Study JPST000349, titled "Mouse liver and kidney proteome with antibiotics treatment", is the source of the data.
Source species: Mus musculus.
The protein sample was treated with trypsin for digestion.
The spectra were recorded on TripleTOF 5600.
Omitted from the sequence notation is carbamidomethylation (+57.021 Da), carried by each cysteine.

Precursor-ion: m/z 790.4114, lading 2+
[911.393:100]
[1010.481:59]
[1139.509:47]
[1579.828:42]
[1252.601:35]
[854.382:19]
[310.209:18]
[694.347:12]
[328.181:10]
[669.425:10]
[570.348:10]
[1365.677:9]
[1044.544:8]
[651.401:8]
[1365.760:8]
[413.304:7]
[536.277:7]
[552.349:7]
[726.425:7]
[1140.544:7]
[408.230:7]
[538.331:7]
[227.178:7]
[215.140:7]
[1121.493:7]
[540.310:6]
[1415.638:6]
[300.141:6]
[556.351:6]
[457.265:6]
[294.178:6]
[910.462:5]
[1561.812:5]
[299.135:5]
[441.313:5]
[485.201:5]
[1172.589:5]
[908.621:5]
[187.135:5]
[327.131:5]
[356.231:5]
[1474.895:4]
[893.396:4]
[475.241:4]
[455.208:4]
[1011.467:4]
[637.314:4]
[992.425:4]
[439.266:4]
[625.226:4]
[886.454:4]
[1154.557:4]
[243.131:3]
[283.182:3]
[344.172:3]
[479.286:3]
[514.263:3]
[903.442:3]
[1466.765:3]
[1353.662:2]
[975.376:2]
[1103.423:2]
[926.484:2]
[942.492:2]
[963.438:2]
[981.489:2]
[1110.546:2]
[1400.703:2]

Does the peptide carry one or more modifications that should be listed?
None.

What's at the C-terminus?
K = lysine.

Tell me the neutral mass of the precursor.
Using (m/z − 1.00728) × 2, the mass is 1578.808 Da.

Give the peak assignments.
y_9 = 911.393, y_10 = 1010.481, y_11 = 1139.509, y_12 = 1252.601, y_8 = 854.382, b_3-H2O = 310.209, y_7 = 694.347, b_6 = 669.425, b_5 = 570.348, y_13 = 1365.677, b_10 = 1044.544, b_6-H2O = 651.401, y_5 = 536.277, b_5-H2O = 552.349, y_3 = 408.230, b_2 = 215.140, y_11-H2O = 1121.493, internal TLLE = 457.265, y_2 = 294.178, b_4 = 441.313, b_12 = 1172.589, y_9-H2O = 893.396, b_8 = 886.454, internal LE = 243.131

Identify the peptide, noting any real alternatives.
1. LTLLEVGCGTGANFK | 99%

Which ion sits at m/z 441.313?
The peak at m/z 441.313 is the ion b_4, which here means the first 4 residues (LTLL), charge 1+.

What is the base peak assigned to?
The annotation at m/z 911.393 is y_9, which stands for the last 9 residues (GCGTGANFK), charge 1+.

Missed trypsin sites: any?
Missed sites: 0.